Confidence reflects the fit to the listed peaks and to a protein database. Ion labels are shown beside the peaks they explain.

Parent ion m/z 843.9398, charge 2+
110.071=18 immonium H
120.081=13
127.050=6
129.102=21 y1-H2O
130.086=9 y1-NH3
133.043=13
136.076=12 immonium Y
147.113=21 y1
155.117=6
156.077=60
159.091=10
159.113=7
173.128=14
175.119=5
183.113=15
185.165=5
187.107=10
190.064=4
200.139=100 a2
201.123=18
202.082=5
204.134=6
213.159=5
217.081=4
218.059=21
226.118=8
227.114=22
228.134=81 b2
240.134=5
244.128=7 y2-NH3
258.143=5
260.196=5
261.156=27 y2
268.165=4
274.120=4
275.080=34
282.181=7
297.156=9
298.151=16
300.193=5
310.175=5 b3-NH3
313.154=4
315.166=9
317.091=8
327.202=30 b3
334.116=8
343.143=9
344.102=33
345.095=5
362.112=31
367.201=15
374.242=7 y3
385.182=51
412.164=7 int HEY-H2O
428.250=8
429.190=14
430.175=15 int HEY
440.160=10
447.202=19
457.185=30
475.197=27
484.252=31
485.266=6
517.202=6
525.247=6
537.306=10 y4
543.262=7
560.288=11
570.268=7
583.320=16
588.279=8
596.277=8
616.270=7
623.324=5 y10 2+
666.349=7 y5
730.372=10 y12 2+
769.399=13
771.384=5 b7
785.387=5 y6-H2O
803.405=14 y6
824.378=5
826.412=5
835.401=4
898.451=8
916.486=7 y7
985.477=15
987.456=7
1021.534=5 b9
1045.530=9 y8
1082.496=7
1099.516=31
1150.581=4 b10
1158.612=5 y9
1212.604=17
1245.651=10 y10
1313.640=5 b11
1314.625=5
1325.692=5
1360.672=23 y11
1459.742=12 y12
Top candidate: NLVDSLELHEYINK (confident, 99%)
Formula: C75H119N19O25
Monoisotopic mass: 1685.8625 Da
Error: +1.5 ppm
Share of listed intensity explained: 37%
Cleavages seen: 12 of 13
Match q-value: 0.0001

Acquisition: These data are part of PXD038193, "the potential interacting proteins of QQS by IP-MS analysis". The analysed material came from Arabidopsis thaliana. Anthers at flower stages 12-15 were collected; proteins were immunoprecipitated via the FLAG or GFP tag and analysed by LC-MS/MS on an LTQ instrument. Sample details: material: anthers; time: flower stage 12-15; genotype: QQS overexpression (35S:QQS-Flag); extract: anti-FLAG immunoprecipitation. Protein cleavage by trypsin. The peptide ions were fragmented by HCD; the mass spectrometer was LTQ.